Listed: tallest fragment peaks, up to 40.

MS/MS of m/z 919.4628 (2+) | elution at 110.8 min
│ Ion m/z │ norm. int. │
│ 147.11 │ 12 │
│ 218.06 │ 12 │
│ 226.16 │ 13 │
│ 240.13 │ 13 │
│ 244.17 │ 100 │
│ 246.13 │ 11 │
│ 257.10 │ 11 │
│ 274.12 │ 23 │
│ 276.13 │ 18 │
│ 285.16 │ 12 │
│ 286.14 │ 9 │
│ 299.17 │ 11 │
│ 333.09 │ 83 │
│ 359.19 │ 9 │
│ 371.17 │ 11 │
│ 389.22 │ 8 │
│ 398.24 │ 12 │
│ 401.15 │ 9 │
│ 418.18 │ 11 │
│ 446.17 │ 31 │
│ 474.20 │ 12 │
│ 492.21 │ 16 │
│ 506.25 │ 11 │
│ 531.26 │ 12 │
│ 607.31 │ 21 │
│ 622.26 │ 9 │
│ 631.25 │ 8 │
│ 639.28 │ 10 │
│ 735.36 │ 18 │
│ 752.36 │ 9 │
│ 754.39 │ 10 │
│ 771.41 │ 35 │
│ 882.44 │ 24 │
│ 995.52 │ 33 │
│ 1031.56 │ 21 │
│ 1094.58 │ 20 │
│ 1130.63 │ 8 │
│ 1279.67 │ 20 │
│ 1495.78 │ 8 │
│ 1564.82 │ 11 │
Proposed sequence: LC[Carbamidomethyl]GDLGQVLFQTFDPK (secure)
Explained intensity: 76% | Bond coverage: 13 of 15
Fragment assignments: y1 147.11 | internal C[Carbamidomethyl]G 218.06 | y2-H2O 226.16 | y2 244.17 | a2 246.13 | b2 274.12 | internal FQ 276.13 | internal GQV 285.16 | internal GDL 286.14 | internal LGQ 299.17 | internal C[Carbamidomethyl]GD 333.09 | y3 359.19 | internal LFQ 389.22 | internal LGQV 398.24 | a4 418.18 | b4 446.17 | internal QTFD 492.21 | y4 506.25 | y5 607.31 | y6 735.36 | y13^2 754.39 | y7 882.44 | y8 995.52 | y9 1094.58 | y11 1279.67 | y14 1564.82

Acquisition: Recorded for this sample: organism: Cuerna striata; material: spermatostyles (pooled from several males); extract: SDS-PAGE gel slice, in-gel tryptic digest; fraction: gel slice 2. Enzyme: trypsin. The mass spectrometer used for acquisition was Orbitrap Fusion Lumos.